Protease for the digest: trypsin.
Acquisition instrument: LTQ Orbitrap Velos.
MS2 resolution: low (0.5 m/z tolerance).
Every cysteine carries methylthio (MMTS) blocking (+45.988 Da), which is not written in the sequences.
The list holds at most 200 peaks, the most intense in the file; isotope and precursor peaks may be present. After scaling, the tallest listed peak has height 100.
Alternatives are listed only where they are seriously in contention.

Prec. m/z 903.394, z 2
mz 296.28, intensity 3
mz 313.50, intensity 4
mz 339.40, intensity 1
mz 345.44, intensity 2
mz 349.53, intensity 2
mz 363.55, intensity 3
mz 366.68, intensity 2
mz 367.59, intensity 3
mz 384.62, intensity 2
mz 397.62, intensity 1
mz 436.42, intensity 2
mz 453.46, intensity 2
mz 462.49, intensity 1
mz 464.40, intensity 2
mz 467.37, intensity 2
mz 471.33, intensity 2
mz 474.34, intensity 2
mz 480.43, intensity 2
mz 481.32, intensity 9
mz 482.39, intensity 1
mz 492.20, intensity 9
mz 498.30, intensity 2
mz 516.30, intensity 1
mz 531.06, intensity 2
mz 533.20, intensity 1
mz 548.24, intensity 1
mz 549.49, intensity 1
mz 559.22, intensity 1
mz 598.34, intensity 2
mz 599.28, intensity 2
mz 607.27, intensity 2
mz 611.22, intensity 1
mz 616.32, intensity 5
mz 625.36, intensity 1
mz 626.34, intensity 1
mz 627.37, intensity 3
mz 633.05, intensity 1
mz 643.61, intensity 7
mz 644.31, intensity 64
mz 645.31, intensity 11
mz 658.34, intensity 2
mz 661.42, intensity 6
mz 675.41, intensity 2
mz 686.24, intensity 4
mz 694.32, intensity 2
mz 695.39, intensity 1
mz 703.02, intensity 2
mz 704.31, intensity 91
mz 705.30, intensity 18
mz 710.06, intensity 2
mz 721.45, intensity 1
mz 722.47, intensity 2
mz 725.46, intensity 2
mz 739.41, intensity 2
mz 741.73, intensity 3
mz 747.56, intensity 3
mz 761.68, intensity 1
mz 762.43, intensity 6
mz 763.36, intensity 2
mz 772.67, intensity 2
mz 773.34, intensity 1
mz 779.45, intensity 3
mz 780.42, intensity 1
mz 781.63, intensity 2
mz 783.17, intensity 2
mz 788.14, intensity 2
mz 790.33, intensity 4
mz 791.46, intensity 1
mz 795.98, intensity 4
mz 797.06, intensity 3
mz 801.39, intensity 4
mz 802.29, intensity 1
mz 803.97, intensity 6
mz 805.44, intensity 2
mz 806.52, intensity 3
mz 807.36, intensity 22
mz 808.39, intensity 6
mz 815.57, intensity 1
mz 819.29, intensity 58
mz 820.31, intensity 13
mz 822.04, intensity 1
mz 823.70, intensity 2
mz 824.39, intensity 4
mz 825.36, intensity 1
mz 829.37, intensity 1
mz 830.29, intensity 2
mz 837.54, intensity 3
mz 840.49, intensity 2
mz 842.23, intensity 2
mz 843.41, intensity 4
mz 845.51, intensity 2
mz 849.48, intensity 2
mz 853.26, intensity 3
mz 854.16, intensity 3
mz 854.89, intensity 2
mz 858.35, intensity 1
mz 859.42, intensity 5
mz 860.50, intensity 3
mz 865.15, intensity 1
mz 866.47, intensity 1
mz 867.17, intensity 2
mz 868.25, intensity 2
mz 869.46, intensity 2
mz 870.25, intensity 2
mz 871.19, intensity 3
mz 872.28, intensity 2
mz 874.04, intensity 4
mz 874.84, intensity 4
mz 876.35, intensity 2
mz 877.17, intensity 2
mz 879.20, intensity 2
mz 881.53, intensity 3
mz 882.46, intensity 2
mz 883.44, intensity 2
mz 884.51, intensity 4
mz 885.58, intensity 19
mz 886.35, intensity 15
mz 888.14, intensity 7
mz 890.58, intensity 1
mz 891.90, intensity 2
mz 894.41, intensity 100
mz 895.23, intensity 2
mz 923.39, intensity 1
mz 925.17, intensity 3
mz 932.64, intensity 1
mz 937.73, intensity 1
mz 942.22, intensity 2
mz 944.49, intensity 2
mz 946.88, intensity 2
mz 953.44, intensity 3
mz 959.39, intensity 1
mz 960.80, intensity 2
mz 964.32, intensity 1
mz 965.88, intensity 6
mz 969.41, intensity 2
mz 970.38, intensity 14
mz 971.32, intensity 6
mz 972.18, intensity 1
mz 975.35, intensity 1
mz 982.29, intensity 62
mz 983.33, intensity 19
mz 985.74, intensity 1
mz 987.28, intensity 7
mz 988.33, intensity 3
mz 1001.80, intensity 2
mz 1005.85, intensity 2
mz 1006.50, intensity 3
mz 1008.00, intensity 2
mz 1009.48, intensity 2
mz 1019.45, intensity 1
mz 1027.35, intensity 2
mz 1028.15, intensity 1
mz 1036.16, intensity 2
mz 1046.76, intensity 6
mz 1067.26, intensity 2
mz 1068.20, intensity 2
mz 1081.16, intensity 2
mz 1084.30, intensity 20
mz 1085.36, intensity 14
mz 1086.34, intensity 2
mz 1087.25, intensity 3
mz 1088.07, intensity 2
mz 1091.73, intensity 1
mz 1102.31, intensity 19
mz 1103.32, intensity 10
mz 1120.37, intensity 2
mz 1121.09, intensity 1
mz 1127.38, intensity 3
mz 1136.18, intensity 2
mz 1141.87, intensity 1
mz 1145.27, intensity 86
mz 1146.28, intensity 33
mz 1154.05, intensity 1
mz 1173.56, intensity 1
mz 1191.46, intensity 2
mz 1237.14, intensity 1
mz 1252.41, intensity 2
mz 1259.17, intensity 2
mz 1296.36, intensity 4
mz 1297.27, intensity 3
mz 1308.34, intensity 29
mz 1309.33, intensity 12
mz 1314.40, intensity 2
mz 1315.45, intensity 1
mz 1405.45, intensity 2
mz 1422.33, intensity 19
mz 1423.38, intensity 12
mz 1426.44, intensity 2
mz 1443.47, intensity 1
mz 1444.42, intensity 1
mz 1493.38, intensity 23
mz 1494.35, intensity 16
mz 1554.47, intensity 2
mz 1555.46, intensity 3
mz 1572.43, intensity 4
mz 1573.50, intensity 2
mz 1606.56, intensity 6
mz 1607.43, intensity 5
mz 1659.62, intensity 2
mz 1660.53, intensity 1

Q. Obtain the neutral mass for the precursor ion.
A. By the relation M = (m/z − 1.00728) × 2, M is 1804.773 Da.

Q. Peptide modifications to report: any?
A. No, none to report.

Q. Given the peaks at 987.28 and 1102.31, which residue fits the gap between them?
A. The gap amounts to 115.03; the matching residue is aspartate (D) at residue mass 115.03.

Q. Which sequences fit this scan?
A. QAIANYYYDPDEESK [firm]

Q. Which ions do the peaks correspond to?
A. 481.32 -> b5-NH3, 482.39 -> b5-NH3 13C, 492.20 -> y4, 607.27 -> y5, 644.31 -> b6-NH3, 645.31 -> b6-NH3 13C, 704.31 -> y6, 705.30 -> y6 13C, 807.36 -> b7-NH3, 808.39 -> b7-NH3 13C, 819.29 -> y7, 820.31 -> y7 13C, 824.39 -> b7, 825.36 -> b7 13C, 894.41 -> prec-H2O^2, 969.41 -> b8-H2O, 970.38 -> b8-NH3, 971.32 -> b8-NH3 13C, 982.29 -> y8, 983.33 -> y8 13C, 987.28 -> b8, 988.33 -> b8 13C, 1084.30 -> b9-H2O, 1102.31 -> b9, 1103.32 -> b9 13C, 1127.38 -> y9-H2O, 1145.27 -> y9, 1146.28 -> y9 13C, 1296.36 -> b11-H2O, 1308.34 -> y10, 1309.33 -> y10 13C, 1314.40 -> b11, 1315.45 -> b11 13C, 1405.45 -> y11-NH3, 1422.33 -> y11, 1423.38 -> y11 13C, 1426.44 -> b12-NH3, 1493.38 -> y12, 1494.35 -> y12 13C, 1555.46 -> b13-NH3, 1572.43 -> b13, 1573.50 -> b13 13C, 1606.56 -> y13, 1607.43 -> y13 13C

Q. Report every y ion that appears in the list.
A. y4, y5, y6, y7, y8, y9, y10, y11, y12 and y13.

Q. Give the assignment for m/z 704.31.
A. The ion at m/z 704.31 is y6, corresponding to the last 6 residues (PDEESK), charge 1+.